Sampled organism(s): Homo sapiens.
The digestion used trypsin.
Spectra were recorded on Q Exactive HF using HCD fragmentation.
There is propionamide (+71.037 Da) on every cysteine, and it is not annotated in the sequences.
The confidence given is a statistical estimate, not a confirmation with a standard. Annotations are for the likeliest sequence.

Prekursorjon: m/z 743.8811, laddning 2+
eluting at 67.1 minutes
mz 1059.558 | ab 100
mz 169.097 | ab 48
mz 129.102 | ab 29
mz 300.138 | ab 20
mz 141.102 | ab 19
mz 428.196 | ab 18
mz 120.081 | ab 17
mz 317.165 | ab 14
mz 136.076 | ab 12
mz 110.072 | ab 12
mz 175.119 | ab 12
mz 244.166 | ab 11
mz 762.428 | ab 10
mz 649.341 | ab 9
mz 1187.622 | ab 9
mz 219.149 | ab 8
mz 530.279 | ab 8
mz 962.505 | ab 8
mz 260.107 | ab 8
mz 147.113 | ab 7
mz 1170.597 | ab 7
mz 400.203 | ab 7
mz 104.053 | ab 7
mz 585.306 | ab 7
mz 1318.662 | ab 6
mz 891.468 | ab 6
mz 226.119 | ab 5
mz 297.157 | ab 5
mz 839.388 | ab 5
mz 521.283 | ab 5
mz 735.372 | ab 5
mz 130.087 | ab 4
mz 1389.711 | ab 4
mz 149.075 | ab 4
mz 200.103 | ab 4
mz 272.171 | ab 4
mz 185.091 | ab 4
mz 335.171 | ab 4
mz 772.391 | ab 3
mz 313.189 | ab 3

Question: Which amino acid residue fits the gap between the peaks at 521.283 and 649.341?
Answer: A gap of 128.058 fits glutamine (Q), residue mass 128.059.

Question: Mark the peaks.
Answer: 1059.558 y9 | 169.097 b2 | 300.138 b3 | 141.102 a2 | 428.196 b4 | 120.081 imm(F) | 175.119 y1 | 762.428 y6 | 649.341 y5 | 1187.622 y10 | 530.279 y9^2 | 962.505 y8 | 260.107 internal-MQ | 1170.597 y10-NH3 | 400.203 a4 | 104.053 imm(M) | 585.306 y10-H2O^2 | 1318.662 y11 | 891.468 y7 | 226.119 internal-QP | 297.157 internal-QPA | 521.283 y4 | 200.103 internal-AQ

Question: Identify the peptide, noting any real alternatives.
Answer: PAMQPAEIQFAQR
Confidence: 0.99

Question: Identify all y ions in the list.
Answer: y1, y4, y5, y6, y7, y8, y9, y10 and y11.

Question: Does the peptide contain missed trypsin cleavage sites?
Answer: No site was missed.

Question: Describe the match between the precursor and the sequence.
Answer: Since the calculated m/z is 743.8772, the error works out to +5.3 ppm.